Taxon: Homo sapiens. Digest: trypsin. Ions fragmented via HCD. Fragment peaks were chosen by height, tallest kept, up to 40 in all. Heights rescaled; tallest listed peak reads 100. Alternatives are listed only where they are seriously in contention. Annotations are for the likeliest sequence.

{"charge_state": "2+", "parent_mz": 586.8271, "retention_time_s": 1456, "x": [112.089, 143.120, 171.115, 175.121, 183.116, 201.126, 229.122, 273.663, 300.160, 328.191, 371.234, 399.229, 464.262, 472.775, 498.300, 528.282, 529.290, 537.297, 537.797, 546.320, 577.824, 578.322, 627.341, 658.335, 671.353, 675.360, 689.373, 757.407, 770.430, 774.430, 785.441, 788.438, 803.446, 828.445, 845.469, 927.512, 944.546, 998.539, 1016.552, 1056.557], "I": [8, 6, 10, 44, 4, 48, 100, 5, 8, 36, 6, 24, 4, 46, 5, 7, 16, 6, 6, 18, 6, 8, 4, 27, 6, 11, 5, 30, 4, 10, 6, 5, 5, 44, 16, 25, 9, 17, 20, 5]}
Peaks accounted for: {"175.121": "y1 +R", "546.320": "y4 +SQR", "675.360": "y5 +E", "774.430": "y6 +V", "845.469": "y7 +A", "944.546": "y8 +V", "472.775": "y8^2+", "537.297": "y9^2+ +E", "229.122": "b2 +VE", "328.191": "b3 +V", "399.229": "b4 +A", "498.300": "b5 +V", "627.341": "b6 +E", "998.539": "b9 +SQR", "529.290": "y4-17", "658.335": "y5-17", "757.407": "y6-17", "828.445": "y7-17", "927.512": "y8-17", "464.262": "y8-17^2+", "1056.557": "y9-17", "201.126": "a2", "371.234": "a4", "577.824": "precursor-18^2+", "578.322": "precursor-17^2+", "143.120": "VA-28 internal", "171.115": "VA internal", "300.160": "EVA internal", "112.089": "R-17 immonium", "537.797": "y9^2+ isotope"}
Proposed peptide: VEVAVESQRR
Est. probability: 99%
Precursor error: +7.4 ppm | Share of listed intensity explained: 90% | Source protein: GrpE protein homolog 2, mitochondrial (GRPEL2, Q8TAA5) | Position in protein: 215-224 | Precursor neutral mass: 1171.640 Da